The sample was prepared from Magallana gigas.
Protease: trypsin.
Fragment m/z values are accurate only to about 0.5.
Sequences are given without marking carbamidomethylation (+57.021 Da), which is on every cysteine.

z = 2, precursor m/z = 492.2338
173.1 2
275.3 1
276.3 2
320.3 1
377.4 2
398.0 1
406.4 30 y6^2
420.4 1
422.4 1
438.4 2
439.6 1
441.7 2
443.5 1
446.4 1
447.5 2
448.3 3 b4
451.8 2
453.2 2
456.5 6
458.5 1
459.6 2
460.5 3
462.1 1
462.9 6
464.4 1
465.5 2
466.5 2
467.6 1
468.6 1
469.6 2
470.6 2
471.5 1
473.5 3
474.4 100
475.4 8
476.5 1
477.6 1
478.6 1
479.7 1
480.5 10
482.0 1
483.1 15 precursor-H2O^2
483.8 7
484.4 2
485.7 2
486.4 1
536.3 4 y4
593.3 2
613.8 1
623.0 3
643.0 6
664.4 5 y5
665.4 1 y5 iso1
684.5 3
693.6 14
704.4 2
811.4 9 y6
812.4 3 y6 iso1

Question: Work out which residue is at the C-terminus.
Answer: Lysine (K).

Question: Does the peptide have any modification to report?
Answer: Yes, the peptide is modified: oxidation on M6.

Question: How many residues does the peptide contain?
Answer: Number of residues: 8.

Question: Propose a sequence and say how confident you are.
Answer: TAFQNM(ox)QK (very strong, 99%)

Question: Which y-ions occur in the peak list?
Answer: y4, y5 and y6.

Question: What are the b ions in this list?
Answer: b4.

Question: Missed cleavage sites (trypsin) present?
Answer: Missed sites: 0.